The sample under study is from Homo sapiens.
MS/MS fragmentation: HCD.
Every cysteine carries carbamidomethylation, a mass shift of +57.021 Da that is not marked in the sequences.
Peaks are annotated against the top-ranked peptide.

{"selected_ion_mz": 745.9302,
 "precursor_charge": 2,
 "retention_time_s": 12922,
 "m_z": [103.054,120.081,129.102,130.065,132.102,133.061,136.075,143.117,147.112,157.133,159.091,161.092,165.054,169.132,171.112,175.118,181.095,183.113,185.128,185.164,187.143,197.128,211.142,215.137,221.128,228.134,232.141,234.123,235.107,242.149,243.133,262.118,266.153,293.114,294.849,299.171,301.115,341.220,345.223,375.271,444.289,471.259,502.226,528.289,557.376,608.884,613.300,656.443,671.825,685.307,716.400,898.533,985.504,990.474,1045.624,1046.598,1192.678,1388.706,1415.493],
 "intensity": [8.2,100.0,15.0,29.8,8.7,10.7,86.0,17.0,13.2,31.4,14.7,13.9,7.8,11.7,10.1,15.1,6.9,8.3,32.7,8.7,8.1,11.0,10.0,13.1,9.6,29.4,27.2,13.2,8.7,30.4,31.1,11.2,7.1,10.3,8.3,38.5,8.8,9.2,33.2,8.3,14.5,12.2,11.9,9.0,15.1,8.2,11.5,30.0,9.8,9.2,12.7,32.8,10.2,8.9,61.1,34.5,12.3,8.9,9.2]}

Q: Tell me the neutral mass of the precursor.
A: With 1.00728 as the proton mass, (m/z − 1.00728) × 2 = 1489.846 Da.

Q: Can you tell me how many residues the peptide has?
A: It has 13 residues.

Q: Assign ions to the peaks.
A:
175.118  y1
232.141  y2
345.223  y3
444.289  y4
557.376  y5
656.443  y6
898.533  y8
1045.624  y9
1192.678  y10
185.128  b2
299.171  b3
157.133  a2
143.117  internal LG-CO
171.112  internal LG
228.134  internal QV
234.123  internal NF-CO
262.118  internal NF
120.081  imm F

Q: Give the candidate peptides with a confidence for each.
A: IANFFNQVLVLGR
Match confidence: 0.99
Not ruled out: none found

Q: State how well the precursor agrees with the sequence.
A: Error +3.6 ppm vs. calculated m/z 745.9275.

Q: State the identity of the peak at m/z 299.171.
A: Peak at m/z 299.171, assigned b3: the first 3 residues (IAN), charge 1+.

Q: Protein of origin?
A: Sister chromatid cohesion protein PDS5 homolog A (PDS5A, Q29RF7), residues 243 to 255.

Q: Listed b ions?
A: b2 and b3.